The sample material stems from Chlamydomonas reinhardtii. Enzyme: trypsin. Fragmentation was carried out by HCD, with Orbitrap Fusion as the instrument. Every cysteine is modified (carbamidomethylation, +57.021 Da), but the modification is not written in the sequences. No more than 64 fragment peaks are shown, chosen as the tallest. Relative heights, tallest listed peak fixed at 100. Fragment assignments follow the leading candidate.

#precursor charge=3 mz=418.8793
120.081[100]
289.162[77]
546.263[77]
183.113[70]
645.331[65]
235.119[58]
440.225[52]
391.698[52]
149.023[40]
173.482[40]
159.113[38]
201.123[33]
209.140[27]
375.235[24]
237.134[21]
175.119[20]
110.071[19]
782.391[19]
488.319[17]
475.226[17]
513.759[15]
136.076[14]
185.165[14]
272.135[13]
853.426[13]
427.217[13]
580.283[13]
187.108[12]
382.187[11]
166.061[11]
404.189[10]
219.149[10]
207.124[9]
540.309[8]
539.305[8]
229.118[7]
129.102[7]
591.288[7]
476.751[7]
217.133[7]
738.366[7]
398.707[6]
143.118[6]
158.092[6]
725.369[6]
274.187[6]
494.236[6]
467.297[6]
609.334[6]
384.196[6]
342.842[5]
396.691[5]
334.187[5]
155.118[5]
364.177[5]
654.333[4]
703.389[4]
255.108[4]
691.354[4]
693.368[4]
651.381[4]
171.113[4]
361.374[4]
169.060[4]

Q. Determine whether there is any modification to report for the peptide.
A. Nope.

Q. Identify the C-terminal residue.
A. Arginine, i.e. R.

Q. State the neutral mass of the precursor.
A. Subtract 1.00728 from the m/z and multiply the result by 3: 1253.616 Da.

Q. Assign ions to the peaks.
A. immonium H at 110.071; immonium F at 120.081; internal VA-CO at 143.118; y1-NH3 at 158.092; internal VA at 171.113; y1 at 175.119; a2 at 201.123; internal PH-CO at 207.124; internal HV-CO at 209.140; b2 at 229.118; internal PH at 235.119; internal HV at 237.134; y2-NH3 at 272.135; y2 at 289.162; internal PHV at 334.187; y9^3 at 342.842; internal FPH at 382.187; y7^2 at 391.698; y3 at 404.189; y8^2 at 440.225; y4 at 475.226; y9^2 at 513.759; y5 at 546.263; internal PHVAAD at 591.288; y6 at 645.331; b6-H2O at 691.354; y7 at 782.391

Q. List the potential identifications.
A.
1. EVFPHVAADNR: 99%